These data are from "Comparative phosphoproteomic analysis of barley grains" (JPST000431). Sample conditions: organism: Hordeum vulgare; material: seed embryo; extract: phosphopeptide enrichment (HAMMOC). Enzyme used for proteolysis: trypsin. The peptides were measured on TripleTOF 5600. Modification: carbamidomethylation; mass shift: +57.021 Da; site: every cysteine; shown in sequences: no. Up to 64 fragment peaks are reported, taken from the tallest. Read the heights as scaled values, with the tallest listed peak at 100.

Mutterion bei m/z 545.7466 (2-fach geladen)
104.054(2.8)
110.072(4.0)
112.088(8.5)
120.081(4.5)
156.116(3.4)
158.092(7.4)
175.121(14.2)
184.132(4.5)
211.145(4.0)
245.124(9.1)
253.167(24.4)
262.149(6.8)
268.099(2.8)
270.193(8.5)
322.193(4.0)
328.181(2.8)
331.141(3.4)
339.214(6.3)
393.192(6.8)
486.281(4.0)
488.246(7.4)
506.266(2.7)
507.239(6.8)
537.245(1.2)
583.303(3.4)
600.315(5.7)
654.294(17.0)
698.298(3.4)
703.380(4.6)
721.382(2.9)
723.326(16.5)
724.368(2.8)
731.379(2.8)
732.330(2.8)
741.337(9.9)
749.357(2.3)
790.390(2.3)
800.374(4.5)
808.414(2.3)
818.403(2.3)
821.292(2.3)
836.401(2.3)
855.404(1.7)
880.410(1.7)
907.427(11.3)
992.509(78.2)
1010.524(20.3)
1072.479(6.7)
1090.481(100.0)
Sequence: LRS[Phospho]FNMSR
Confidence in the match: high
Modified residues: phosphorylation on S3; Matched intensity: 55%; Cleavages seen: 6 of 7; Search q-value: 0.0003; Residues whose order the peaks leave open: L1-R2
Peak assignments:
mz,ion
104.054,imm. M
120.081,imm. F
158.092,y1-NH3
175.121,y1
245.124,y2-NH3
253.167,b2-NH3
262.149,y2
270.193,b2
339.214,b3-H3PO4
393.192,y3
486.281,b4-H3PO4
507.239,y4
600.315,b5-H3PO4
654.294,y5
698.298,b5
723.326,y6-H3PO4
731.379,b6-H3PO4
818.403,b7-H3PO4
821.292,y6
1090.481,prec